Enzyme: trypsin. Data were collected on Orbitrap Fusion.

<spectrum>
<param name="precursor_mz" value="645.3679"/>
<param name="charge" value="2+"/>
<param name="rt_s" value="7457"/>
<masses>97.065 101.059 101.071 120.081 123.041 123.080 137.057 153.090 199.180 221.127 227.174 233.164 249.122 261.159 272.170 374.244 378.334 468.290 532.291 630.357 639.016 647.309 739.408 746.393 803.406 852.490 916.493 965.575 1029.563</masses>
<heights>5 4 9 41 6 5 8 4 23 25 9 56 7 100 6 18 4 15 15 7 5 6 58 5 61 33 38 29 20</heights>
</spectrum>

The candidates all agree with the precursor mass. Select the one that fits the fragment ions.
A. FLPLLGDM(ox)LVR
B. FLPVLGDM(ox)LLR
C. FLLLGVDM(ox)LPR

It's C: FLLLGVDM(ox)LPR.

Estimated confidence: 99%
Peaks accounted for: 272.170 (y2) | 532.291 (y4) | 647.309 (y5) | 746.393 (y6) | 803.406 (y7) | 916.493 (y8) | 1029.563 (y9) | 261.159 (b2) | 374.244 (b3) | 468.290 (y4-CH4SO) | 739.408 (y7-CH4SO) | 852.490 (y8-CH4SO) | 965.575 (y9-CH4SO) | 233.164 (a2) | 199.180 (int LL-CO) | 227.174 (int LL) | 120.081 (imm(F))